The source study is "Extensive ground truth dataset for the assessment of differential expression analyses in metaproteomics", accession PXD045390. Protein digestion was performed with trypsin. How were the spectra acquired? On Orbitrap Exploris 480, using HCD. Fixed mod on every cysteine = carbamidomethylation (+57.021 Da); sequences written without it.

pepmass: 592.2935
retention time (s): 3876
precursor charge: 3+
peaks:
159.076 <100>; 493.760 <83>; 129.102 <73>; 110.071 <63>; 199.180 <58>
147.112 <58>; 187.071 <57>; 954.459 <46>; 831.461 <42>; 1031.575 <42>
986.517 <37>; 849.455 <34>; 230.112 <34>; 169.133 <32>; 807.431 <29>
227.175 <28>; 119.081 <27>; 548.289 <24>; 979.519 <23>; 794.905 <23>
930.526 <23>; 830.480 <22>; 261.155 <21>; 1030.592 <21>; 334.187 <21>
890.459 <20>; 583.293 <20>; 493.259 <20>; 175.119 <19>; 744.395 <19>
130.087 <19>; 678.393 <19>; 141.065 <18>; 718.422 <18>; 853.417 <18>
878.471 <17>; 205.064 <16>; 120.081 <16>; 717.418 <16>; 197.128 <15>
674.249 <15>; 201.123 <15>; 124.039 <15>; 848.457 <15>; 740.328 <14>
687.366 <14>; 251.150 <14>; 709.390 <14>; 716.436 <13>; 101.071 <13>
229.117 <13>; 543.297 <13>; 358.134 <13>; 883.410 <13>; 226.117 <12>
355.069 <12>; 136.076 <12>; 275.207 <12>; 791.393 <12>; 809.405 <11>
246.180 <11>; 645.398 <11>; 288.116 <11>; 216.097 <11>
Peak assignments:
y1 147.112
y2 275.207
y6 645.398
y7 716.436
y8 831.461
y9 930.526
y10 1031.575
y13(2+) 687.366
y14(2+) 744.395
y15(2+) 794.905
b2 187.071
b3 288.116
y1-18 129.102
y1-17 130.087
a2 159.076
internal NDQ 358.134
imm Q 101.071
Putative peptide: DATNDQVTVDAAN(deam)AIKK
Reliability: strong
Other candidates: nothing close
Chemical formula: C73H123N21O30 | Monoisotopic mass: 1773.8745 Da | Precursor mass error: -8.9 ppm | Intensity explained: 34% | Residues whose order the peaks leave open: D1-A2, D5-V7, A12-I15